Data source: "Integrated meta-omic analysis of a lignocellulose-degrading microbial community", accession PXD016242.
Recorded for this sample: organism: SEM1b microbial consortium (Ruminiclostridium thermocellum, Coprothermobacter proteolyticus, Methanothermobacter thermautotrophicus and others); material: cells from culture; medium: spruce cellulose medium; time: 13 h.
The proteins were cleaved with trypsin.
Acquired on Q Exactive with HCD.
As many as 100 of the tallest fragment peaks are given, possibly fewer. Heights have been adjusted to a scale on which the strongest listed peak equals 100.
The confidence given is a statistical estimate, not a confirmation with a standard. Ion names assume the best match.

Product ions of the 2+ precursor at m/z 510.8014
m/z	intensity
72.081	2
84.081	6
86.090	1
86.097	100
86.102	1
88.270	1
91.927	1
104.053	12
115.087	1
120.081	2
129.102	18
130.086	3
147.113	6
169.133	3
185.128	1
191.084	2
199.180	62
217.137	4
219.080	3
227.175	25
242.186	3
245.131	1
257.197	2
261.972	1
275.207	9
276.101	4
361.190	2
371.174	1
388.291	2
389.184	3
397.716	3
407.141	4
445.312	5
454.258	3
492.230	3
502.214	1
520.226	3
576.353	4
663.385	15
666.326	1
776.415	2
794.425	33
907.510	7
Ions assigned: y1 (147.113), y2 (275.207), y3 (388.291), y4 (445.312), y5 (576.353), y6 (663.385), y7 (794.425), y7++ (397.716), y8 (907.510), y8++ (454.258), b2 (227.175), y1-H2O (129.102), y1-NH3 (130.086), y2-H2O (257.197), y7-H2O (776.415), a2 (199.180), internal MS-CO (191.084), internal LM-CO (217.137), internal MS (219.080), internal LK (242.186), internal LM (245.131), internal SMG (276.101), internal SMGL (389.184), internal MSMG (407.141), immonium K-NH3 (84.081), immonium L/I (86.097), immonium M (104.053)
Suggested sequence: LLMSMGLKK
ID confidence: confident
Formula: C45H85N11O11S2
Calculated mass: 1019.5871 Da
Share of listed intensity explained: 93%
Bond coverage: 8 of 8
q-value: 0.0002
Protein match: Malic protein NAD-binding protein (Cthe_0344, A3DCA3)
Residues: 202-210
Species: Acetivibrio thermocellus